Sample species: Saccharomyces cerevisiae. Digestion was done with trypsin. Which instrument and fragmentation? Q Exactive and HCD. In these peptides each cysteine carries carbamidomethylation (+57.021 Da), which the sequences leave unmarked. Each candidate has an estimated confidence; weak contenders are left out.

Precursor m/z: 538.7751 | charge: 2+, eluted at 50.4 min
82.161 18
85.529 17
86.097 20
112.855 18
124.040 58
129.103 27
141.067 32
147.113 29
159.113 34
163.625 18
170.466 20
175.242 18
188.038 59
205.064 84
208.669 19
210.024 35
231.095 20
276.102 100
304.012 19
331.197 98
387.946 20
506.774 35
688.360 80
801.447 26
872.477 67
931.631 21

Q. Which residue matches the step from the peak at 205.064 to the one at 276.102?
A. A difference of 71.038 is observed; it matches alanine (A), residue mass 71.037.

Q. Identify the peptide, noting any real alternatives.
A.
* GM[+15.9949]AITQGAPSK, probability 0.99

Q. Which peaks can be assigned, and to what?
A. {"y1 +K": 147.113, "y3 +PS": 331.197, "y7": 688.360, "y8 +I": 801.447, "y9 +A": 872.477, "b2 +GM[+15.9949]": 205.064, "b3 +A": 276.102, "y1-18": 129.103, "b2-64": 141.067, "p-64^2": 506.774, "immonium L/I": 86.097}